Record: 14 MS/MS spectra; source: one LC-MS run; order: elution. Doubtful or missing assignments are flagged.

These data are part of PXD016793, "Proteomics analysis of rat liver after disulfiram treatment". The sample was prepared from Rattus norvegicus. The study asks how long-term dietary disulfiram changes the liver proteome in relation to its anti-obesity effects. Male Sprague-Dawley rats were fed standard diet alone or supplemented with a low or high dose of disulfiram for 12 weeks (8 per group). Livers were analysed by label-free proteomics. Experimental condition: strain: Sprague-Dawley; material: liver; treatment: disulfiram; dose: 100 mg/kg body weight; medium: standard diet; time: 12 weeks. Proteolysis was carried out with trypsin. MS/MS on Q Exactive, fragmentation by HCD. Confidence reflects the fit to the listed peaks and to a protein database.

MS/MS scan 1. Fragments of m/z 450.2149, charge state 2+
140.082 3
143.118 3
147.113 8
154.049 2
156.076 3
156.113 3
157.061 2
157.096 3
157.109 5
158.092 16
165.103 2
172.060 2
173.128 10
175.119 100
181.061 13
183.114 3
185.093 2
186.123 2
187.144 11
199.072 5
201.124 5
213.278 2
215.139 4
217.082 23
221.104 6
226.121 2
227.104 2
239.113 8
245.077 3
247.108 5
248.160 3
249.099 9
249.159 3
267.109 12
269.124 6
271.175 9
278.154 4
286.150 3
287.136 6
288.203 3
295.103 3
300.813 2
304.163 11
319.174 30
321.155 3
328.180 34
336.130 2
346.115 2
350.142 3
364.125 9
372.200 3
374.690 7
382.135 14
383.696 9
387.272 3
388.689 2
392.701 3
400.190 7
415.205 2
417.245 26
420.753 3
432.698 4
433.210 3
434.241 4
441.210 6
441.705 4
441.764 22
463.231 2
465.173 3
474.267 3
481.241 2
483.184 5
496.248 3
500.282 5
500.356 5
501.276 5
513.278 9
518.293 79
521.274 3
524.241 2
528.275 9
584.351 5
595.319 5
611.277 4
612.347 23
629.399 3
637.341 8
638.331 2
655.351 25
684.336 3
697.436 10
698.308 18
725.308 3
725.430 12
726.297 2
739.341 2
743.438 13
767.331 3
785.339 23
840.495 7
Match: DEHTLER
Estimated confidence: 0.99
Explained intensity: 57%
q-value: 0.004
Neutral mass: 898.415 Da
Peak annotations: 157.109: y1-H2O | 158.092: y1-NH3 | 175.119: y1 | 187.144: TL-CO internal | 215.139: TL internal | 217.082: a2 | 221.104: HT-H2O internal | 239.113: HT internal | 245.077: b2 | 249.099: EH-H2O internal | 267.109: EH internal | 286.150: y2-H2O | 287.136: y2-NH3 | 304.163: y2 | 319.174: y5-H2O++ | 328.180: y5++ | 364.125: b3-H2O | 382.135: b3 | 383.696: y6-H2O++ | 392.701: y6++ | 417.245: y3 | 441.210: precursor-H2O++ | 441.705: precursor-NH3++ | 465.173: b4-H2O | 481.241: EHTL internal | 483.184: b4 | 500.282: y4-H2O | 518.293: y4 | 637.341: y5-H2O | 638.331: y5-NH3 | 655.351: y5 | 725.308: b6

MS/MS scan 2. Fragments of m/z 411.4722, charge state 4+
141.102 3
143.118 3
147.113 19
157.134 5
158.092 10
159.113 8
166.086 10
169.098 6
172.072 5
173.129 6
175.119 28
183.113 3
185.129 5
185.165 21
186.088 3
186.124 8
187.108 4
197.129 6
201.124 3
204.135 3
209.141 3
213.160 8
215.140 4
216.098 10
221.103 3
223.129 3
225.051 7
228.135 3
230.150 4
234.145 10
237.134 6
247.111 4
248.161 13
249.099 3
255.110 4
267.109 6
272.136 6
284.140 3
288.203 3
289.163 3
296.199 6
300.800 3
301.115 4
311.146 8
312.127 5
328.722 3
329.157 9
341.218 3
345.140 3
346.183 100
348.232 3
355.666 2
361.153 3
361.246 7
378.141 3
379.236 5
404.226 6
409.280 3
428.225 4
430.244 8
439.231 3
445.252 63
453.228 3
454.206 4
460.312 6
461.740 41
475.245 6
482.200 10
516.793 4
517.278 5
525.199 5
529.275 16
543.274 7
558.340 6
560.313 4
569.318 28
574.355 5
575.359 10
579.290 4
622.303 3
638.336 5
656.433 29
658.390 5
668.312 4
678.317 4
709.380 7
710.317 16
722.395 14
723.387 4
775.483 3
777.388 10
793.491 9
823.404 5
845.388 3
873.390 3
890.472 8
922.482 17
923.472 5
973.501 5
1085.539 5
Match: VLKSH[Carbamidomethyl]GQDYLVGNR
Estimated confidence: 0.35
Alternatives: VLK[Carbamidomethyl]SHGQDYLVGNR [0.25]; [Carbamidomethyl]-VLKSHGQDYLVGNR [0.10]
Positional isomers that this scan does not fully resolve.
Neutral mass: 1641.860 Da
Peak annotations, assuming the first: 158.092: y1-NH3 | 172.072: GN internal | 175.119: y1 | 185.165: a2 | 186.088: GQ internal | 213.160: b2 | 223.129: y4++ | 272.136: y2-NH3 | 289.163: y2 | 301.115: GQD internal | 329.157: y3-NH3 | 346.183: y3 | 404.226: b7++ | 428.225: y4-NH3 | 445.252: y4 | 453.228: b8-NH3++ | 461.740: b8++ | 543.274: b9++ | 558.340: y5 | 922.482: b8 | 1085.539: b9

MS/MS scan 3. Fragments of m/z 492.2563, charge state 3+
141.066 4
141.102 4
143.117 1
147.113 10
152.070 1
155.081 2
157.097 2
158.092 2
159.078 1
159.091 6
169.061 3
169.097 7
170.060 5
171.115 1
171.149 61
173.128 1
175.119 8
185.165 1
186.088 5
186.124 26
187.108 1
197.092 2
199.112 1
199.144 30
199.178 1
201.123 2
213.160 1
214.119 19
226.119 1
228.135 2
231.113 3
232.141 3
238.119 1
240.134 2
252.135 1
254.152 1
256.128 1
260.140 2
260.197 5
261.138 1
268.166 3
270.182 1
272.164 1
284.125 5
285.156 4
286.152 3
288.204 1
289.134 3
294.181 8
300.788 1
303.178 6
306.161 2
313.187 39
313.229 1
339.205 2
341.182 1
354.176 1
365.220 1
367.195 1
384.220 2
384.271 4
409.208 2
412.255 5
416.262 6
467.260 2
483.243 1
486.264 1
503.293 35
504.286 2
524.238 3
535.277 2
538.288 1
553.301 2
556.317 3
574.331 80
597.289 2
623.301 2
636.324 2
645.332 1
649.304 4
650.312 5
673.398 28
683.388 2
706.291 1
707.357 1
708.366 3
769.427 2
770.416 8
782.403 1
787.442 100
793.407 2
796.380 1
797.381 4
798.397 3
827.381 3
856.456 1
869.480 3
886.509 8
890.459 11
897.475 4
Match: ANVDK[Carbamidomethyl]PGLVDDFK
Estimated confidence: 0.40
Neutral mass: 1473.747 Da
Peak annotations: 147.113: y1 | 158.092: a2 | 169.061: b2-NH3 | 186.088: b2 | 285.156: b3 | 294.181: y2 | 409.208: y3 | 467.260: b9-H2O++ | 524.238: y4 | 538.288: y9++ | 623.301: y5 | 636.324: y11-H2O++ | 645.332: y11++ | 793.407: y7 | 890.459: y8

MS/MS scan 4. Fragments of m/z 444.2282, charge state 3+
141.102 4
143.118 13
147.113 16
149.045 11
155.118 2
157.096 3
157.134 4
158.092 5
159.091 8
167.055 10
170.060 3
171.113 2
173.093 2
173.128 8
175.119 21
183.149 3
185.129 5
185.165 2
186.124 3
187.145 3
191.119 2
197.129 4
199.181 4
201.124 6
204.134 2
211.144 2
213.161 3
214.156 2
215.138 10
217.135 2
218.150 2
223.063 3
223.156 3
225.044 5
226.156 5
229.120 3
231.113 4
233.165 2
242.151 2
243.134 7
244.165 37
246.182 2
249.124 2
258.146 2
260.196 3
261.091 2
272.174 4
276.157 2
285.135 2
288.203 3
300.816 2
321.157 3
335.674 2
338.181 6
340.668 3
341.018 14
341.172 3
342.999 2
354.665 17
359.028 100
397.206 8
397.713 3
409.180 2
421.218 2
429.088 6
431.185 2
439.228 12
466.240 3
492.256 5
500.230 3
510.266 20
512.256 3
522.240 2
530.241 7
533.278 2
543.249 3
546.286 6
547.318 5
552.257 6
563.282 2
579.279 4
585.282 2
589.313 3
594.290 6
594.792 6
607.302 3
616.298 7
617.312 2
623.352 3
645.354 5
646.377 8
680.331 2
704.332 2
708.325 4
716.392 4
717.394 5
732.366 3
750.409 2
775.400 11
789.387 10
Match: VKLEAEIATYR + a calcium ion in place of two protons (+37.947 Da) (site open)
Estimated confidence: 0.90
Neutral mass: 1329.663 Da
Peak annotations: 158.092: y1-NH3 | 175.119: y1 | 211.144: b2-NH3 | 321.157: y2-NH3 | 338.181: y2 | 354.665: b6++ | 421.218: y3-H2O | 431.185: y7++ | 439.228: y3 | 492.256: y4-H2O | 510.266: y4 | 543.249: y9-H2O++ | 552.257: y9++ | 607.302: y10-H2O++ | 616.298: y10++ | 623.352: y5 | 680.331: a6 | 708.325: b6

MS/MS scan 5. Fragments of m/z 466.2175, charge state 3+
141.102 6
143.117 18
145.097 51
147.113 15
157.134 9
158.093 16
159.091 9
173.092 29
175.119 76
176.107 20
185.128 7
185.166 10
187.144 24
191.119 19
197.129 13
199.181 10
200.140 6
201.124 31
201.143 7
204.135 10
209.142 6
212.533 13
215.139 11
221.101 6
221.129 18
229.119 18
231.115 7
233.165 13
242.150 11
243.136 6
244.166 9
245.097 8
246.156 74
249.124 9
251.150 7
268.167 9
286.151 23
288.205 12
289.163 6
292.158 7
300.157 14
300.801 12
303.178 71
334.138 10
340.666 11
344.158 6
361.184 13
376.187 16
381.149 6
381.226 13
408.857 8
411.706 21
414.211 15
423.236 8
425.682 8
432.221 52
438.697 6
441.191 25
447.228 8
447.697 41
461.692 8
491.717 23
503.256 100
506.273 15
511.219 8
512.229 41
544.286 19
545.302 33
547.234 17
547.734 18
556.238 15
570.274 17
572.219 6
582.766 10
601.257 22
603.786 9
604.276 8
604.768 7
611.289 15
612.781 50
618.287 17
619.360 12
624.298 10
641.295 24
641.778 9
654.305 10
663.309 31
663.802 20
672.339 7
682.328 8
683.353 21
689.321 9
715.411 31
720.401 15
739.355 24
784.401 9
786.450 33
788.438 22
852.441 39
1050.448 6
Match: ATLEAAIADAEQR with a calcium ion in place of two protons (+37.947 Da); the site is not settled
Estimated confidence: 0.90
Neutral mass: 1395.631 Da
Peak annotations: 145.097: a2 | 158.093: y1-NH3 | 173.092: b2 | 175.119: y1 | 268.167: b3-H2O | 286.151: y2-NH3 | 300.157: IAD internal | 303.178: y2 | 408.857: y11+++ | 414.211: y3-H2O | 432.221: y3 | 503.256: y4 | 547.234: y10-H2O++ | 547.734: y10-H2O++ isotope | 556.238: y10++ | 601.257: y5-NH3 | 612.781: y11++ | 618.287: y5 | 654.305: y12-H2O++ | 663.309: y12++ | 689.321: y6 | 784.401: y7-H2O

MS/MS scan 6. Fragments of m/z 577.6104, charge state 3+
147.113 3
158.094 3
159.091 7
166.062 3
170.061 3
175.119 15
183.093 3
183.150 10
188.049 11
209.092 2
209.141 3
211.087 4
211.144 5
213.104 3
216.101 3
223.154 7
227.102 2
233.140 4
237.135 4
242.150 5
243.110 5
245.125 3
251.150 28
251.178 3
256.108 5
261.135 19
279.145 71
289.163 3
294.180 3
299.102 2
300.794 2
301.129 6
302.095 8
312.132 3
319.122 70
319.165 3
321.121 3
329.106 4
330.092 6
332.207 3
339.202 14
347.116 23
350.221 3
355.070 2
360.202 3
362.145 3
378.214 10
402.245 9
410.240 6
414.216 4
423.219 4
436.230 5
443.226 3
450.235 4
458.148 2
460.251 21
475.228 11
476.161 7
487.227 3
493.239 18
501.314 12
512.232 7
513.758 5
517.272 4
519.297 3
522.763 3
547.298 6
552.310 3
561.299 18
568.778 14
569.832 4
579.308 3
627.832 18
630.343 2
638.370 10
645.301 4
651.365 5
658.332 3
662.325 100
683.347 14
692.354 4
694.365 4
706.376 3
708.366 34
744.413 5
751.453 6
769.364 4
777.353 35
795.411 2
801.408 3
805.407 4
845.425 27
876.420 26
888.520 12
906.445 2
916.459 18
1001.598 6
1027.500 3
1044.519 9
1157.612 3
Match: C[Carbamidomethyl]WEPLQAHFTPTSR at M+1
Estimated confidence: 0.99
Explained intensity: 37%
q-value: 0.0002
Neutral mass: 1729.809 Da (M+1 peak)
Peak annotations: 158.094: y1-NH3 | 159.091: immonium W | 175.119: y1 | 245.125: y2-NH3 | 319.122: a2 | 329.106: b2-H2O | 339.202: PLQ internal | 347.116: b2 | 410.240: PLQA internal | 414.216: y7-H2O++ | 423.219: y7++ | 443.226: y4-NH3 | 458.148: b3-H2O | 460.251: y4 | 476.161: b3 | 513.758: y9-H2O++ | 522.763: y9++ | 547.298: PLQAH internal | 561.299: y5 | 579.308: y10++ | 627.832: y11++ | 683.347: y12-H2O++ | 692.354: y12++ | 694.365: PLQAHF internal | 708.366: y6 | 845.425: y7 | 916.459: y8 | 1027.500: y9-NH3 | 1044.519: y9 | 1157.612: y10

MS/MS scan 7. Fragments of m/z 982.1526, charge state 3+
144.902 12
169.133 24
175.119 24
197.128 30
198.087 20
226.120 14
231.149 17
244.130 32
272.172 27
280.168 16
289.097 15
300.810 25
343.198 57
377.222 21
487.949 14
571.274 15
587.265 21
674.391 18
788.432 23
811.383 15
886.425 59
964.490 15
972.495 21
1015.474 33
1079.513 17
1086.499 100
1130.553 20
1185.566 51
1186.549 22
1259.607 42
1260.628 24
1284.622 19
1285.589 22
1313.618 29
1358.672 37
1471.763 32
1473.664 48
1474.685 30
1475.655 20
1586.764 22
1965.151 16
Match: KTFPTVNPSTGEVIC[Carbamidomethyl]QVAEGNKEDVD[Dehydrated]K
Estimated confidence: 0.90
Explained intensity: 63%
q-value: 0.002
Neutral mass: 2943.436 Da
Peak annotations: 226.120: y2-H2O | 244.130: y2 | 289.097: C[Carbamidomethyl]Q internal | 343.198: y3 | 377.222: b3 | 571.274: PSTGEV internal | 587.265: y5 | 674.391: b6 | 788.432: b7 | 811.383: y7-H2O | 886.425: y8 | 1015.474: y9 | 1086.499: y10 | 1185.566: y11 | 1259.607: b12 | 1284.622: y24++ | 1313.618: y12 | 1358.672: b13 | 1471.763: b14 | 1473.664: y13 | 1586.764: y14

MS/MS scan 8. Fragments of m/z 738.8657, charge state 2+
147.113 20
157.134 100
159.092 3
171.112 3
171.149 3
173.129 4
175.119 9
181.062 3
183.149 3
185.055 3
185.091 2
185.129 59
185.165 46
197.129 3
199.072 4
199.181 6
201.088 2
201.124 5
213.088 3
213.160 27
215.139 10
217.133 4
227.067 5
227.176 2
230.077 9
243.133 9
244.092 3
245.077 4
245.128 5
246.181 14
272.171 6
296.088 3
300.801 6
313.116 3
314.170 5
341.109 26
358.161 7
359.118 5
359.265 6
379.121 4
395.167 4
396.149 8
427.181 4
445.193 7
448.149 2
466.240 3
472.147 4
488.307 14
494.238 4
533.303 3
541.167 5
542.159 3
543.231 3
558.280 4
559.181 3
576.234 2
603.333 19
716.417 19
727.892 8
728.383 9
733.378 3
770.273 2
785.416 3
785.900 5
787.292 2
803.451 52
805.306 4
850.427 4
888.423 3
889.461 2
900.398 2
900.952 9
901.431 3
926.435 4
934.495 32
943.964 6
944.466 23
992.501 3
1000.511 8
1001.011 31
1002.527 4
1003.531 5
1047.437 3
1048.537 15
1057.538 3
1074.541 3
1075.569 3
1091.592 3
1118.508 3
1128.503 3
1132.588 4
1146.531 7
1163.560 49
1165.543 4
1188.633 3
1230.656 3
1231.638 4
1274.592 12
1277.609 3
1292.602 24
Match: ALEN[Deamidated]NMSLDEIVK
Estimated confidence: 0.98
Explained intensity: 66%
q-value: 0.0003
Neutral mass: 1475.717 Da
Peak annotations: 147.113: y1 | 157.134: a2 | 173.129: SL-CO internal | 185.129: b2 | 185.165: IV-CO internal | 201.124: SL internal | 213.160: IV internal | 215.139: LE-CO internal | 227.067: EN[Deamidated]-H2O internal | 230.077: N[Deamidated]N internal | 243.133: LE internal | 245.077: EN[Deamidated] internal | 246.181: y2 | 314.170: b3 | 341.109: EN[Deamidated]N-H2O internal | 358.161: LEN[Deamidated] internal | 359.118: EN[Deamidated]N internal | 359.265: y3 | 445.193: SLDE internal | 448.149: N[Deamidated]NMS internal | 488.307: y4 | 603.333: y5 | 716.417: y6 | 803.451: y7 | 934.495: y8 | 1048.537: y9 | 1146.531: y10-NH3 | 1163.560: y10 | 1274.592: y11-H2O | 1292.602: y11

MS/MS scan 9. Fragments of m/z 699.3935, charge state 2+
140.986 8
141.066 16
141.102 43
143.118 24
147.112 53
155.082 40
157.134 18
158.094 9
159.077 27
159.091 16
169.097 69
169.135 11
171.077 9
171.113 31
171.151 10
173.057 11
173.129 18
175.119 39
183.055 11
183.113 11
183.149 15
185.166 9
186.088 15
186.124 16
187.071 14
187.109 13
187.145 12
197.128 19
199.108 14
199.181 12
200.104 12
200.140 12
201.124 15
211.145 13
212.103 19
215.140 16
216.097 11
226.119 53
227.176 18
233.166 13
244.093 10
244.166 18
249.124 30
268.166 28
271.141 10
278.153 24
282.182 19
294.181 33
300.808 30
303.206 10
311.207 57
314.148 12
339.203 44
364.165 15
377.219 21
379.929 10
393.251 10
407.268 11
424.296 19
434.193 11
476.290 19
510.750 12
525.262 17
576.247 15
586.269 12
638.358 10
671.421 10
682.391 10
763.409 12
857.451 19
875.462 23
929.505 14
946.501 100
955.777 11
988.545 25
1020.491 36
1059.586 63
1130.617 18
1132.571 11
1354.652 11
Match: LGPALAT[Formyl]GNVVVMK
Estimated confidence: 0.85
Explained intensity: 36%
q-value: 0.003
Neutral mass: 1396.772 Da
Peak annotations: 143.118: a2 | 147.112: y1 | 171.113: b2 | 226.119: GPA internal | 268.166: b3 | 271.141: GNV internal | 278.153: y2 | 282.182: PAL internal | 311.207: a4 | 339.203: b4 | 377.219: y3 | 476.290: y4 | 857.451: y8-H2O | 875.462: y8 | 946.501: y9 | 1059.586: y10 | 1130.617: y11

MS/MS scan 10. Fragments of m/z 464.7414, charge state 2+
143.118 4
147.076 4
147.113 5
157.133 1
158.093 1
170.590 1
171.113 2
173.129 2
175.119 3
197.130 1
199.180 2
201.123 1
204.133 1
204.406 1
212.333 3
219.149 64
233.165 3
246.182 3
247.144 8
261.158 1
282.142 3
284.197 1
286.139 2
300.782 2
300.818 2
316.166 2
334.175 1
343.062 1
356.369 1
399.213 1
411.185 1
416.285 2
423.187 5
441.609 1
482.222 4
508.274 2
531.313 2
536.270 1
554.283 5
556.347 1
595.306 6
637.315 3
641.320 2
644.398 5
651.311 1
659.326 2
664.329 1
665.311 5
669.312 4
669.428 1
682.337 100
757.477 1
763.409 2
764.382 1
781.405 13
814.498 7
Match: FVSLAELQ and a sodium ion in place of a proton (+21.982 Da), position not fixed by the fragments
Estimated confidence: 0.90
Neutral mass: 927.468 Da
Peak annotations: 147.076: y1 | 173.129: SL-CO internal | 201.123: SL internal | 219.149: a2 | 247.144: b2 | 316.166: b3-H2O | 334.175: b3 | 411.185: y3 | 423.187: SLAE[Cation:Na] internal | 482.222: y4 | 595.306: y5 | 651.311: b6-H2O | 664.329: y6-H2O | 665.311: y6-NH3 | 682.337: y6 | 781.405: y7

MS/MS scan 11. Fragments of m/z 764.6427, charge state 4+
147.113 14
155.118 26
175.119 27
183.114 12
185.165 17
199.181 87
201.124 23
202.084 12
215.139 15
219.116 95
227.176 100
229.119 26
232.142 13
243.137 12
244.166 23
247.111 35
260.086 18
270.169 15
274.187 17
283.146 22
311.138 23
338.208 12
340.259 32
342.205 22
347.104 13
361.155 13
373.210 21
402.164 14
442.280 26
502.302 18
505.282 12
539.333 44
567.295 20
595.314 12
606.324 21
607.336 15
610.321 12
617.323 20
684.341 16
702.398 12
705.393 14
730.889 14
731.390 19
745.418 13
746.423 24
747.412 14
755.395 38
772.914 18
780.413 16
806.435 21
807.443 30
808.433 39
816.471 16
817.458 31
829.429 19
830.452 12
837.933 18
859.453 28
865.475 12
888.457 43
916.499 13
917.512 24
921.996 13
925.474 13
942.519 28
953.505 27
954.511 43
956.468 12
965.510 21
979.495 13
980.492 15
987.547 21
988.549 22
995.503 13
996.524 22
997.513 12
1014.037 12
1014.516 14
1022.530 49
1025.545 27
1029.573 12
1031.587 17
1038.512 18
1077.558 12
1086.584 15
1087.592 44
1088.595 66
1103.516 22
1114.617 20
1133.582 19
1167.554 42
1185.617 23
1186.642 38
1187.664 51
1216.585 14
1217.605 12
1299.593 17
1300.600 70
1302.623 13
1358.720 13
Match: LQ[Deamidated]VEHTVTEEITDVDLVHAQIHVSEGR
Estimated confidence: 0.98
Explained intensity: 18%
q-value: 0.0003
Neutral mass: 3054.542 Da
Peak annotations: 175.119: y1 | 215.139: a2 | 232.142: y2 | 243.137: b2 | 342.205: b3 | 567.295: y10++ | 684.341: y6 | 730.889: y13++ | 731.390: y13++ isotope | 780.413: y14++ | 808.433: b7 | 829.429: y15-NH3++ | 837.933: y15++ | 888.457: y16++ | 925.474: y8 | 979.495: y9-NH3 | 980.492: y9-NH3 isotope | 996.524: y9 | 1038.512: b9 | 1133.582: y10 | 1167.554: b10

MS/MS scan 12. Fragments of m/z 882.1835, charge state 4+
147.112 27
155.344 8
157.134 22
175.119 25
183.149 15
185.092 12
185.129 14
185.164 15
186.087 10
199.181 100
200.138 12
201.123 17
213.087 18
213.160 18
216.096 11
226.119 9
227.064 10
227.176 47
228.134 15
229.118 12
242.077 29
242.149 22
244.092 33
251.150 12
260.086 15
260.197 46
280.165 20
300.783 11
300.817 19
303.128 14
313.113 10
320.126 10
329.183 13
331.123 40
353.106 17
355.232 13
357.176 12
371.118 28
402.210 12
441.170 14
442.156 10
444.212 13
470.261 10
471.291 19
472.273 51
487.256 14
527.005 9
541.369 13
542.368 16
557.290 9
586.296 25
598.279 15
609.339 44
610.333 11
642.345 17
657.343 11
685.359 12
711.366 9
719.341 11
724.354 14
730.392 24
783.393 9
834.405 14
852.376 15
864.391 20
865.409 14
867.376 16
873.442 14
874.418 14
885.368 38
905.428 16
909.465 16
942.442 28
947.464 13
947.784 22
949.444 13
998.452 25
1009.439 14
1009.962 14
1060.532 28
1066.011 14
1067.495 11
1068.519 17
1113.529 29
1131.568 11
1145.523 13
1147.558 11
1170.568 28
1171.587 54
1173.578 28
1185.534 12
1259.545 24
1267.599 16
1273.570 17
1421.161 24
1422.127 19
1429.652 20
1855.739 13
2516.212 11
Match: none found
Neutral mass: 3524.705 Da

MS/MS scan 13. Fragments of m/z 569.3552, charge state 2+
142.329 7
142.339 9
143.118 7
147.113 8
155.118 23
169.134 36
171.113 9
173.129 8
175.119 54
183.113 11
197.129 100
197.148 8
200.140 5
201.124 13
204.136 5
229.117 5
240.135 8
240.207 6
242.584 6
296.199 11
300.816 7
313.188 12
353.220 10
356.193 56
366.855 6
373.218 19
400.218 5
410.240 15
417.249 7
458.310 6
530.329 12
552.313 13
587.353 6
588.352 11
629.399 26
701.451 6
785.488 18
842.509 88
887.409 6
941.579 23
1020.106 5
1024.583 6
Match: [Delta:H(2)C(2)]-LGVGGVVLLER
Estimated confidence: 0.90
Explained intensity: 59%
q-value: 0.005
Neutral mass: 1136.696 Da
Peak annotations: 169.134: a2 | 175.119: y1 | 197.129: b2 | 296.199: b3 | 313.188: VGGV internal | 353.220: b4 | 400.218: y3-NH3 | 410.240: b5 | 417.249: y3 | 530.329: y4 | 629.399: y5 | 785.488: y7 | 842.509: y8 | 941.579: y9

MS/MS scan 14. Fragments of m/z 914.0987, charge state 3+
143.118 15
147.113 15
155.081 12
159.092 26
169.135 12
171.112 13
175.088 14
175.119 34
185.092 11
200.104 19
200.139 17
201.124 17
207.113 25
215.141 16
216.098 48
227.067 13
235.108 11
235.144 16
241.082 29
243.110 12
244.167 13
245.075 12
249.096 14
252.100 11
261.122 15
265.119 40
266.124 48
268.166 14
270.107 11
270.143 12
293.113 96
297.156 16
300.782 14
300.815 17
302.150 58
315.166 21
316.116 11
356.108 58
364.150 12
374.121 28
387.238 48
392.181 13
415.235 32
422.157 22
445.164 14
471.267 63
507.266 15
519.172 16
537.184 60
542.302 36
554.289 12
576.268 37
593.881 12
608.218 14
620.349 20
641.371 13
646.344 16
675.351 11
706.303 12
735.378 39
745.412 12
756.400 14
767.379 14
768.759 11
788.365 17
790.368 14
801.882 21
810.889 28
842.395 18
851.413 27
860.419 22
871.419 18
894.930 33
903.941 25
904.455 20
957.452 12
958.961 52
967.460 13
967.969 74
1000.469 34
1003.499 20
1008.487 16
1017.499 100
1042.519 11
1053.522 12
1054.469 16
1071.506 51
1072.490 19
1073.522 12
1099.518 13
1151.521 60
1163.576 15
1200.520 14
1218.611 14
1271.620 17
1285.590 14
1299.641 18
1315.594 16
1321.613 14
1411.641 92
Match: SFELESESFIGNGASIAEDDVAPAQR at M+1
Estimated confidence: 0.85
Explained intensity: 17%
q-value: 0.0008
Neutral mass: 2739.274 Da (M+1 peak)
Peak annotations: 175.119: y1 | 207.113: a2 | 235.108: b2 | 364.150: b3 | 471.267: y4 | 542.302: y5 | 641.371: y6 | 756.400: y7 | 871.419: y8 | 1000.469: y9 | 1054.469: y10-NH3 | 1071.506: y10 | 1151.521: b10-H2O | 1271.620: y12